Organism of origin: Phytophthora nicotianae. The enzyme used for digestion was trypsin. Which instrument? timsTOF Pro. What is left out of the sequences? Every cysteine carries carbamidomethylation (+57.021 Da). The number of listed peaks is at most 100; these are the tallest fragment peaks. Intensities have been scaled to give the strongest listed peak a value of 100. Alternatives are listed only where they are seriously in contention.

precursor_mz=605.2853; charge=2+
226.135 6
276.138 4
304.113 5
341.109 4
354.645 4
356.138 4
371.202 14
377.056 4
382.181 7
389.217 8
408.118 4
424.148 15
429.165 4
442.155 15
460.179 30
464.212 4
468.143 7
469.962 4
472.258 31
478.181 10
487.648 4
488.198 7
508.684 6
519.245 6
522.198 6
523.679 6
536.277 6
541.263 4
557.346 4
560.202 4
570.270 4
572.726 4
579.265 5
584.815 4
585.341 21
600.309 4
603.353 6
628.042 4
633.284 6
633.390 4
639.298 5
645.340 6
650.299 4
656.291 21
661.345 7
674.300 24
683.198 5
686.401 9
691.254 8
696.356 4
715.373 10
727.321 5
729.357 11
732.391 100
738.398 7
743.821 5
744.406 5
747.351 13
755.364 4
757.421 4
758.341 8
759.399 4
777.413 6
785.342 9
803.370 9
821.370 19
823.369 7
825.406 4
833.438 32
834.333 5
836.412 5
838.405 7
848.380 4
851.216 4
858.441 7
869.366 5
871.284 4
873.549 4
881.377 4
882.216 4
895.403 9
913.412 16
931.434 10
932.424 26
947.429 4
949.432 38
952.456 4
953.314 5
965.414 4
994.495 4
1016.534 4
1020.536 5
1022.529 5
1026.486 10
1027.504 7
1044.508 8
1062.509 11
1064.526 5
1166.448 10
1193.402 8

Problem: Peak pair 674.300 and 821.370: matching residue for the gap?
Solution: gap=147.070; residue=phenylalanine (F); residue mass=147.068

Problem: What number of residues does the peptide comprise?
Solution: 11 residues long.

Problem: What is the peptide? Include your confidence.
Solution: DSSSTPVFQLE
Match confidence: 99%

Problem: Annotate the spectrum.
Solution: 389.217 FQL internal, 472.258 PVFQ internal, 478.181 b5, 519.245 y4-NH3, 536.277 y4, 585.341 PVFQL internal, 656.291 b7-H2O, 674.300 b7, 715.373 y6-NH3, 732.391 y6, 803.370 b8-H2O, 821.370 b8, 833.438 y7, 931.434 b9-H2O, 949.432 b9, 1044.508 b10-H2O, 1062.509 b10

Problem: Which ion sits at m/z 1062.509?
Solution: m/z 1062.509: b10, the first 10 residues (DSSSTPVFQL), charge 1+.